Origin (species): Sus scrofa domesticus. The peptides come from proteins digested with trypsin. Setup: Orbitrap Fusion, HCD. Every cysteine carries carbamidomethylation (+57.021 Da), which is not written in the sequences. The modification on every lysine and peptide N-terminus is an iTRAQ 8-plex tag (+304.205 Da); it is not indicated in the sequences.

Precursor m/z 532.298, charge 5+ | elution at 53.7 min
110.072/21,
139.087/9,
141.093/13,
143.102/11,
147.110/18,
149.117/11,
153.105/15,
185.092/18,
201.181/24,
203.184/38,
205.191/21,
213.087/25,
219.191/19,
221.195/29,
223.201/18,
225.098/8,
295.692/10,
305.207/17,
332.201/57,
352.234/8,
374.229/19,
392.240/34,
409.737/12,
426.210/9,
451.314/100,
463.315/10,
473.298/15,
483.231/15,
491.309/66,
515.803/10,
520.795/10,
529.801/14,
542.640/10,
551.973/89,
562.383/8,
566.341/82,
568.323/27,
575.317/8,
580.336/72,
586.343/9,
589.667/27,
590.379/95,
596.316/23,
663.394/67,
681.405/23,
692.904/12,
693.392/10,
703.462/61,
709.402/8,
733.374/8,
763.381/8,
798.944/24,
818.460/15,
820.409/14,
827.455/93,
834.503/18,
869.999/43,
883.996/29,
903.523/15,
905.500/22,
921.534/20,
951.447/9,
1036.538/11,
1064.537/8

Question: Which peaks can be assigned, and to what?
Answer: y1 +K = 451.314, y2 +D = 566.341, y3 +P = 663.394, y3^2 = 332.201, b1 +S = 392.240, b2 +V = 491.309, b3 +V = 590.379, b4 +L = 703.462, b5 +M = 834.503, b6 +S = 921.534, b7^2 +H = 529.801, b8^2 +L = 586.343, b10^2 +GR = 692.904, b12^2 +PD = 798.944, b13^2 +G = 827.455, b13^3 = 551.973, b14^2 +I = 883.996, b14^3 = 589.667, b2-18 = 473.298, b6-18 = 903.523, b7-18^2 = 520.795, b13-18^2 = 818.460, a2 = 463.315, a3 = 562.383, int. PD-28 = 185.092, int. PD = 213.087, int. SH = 225.098, int. GRPD = 426.210, Imm-H = 110.072

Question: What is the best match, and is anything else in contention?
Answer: SVVLMSHLGRPDGIPMPDK [99%]

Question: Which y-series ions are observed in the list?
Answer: y1, y2 and y3.

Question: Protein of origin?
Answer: Phosphoglycerate kinase 1 (PGK1, Q7SIB7), residues 57 to 75; it is shared, with other genes numbering 4.

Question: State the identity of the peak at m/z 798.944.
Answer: The peak at m/z 798.944 is assigned to b12^2, which represents the first 12 residues (SVVLMSHLGRPD), charge 2+.

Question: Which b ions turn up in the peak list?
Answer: b1, b2, b3, b4, b5, b6, b7, b8, b10, b12, b13 and b14.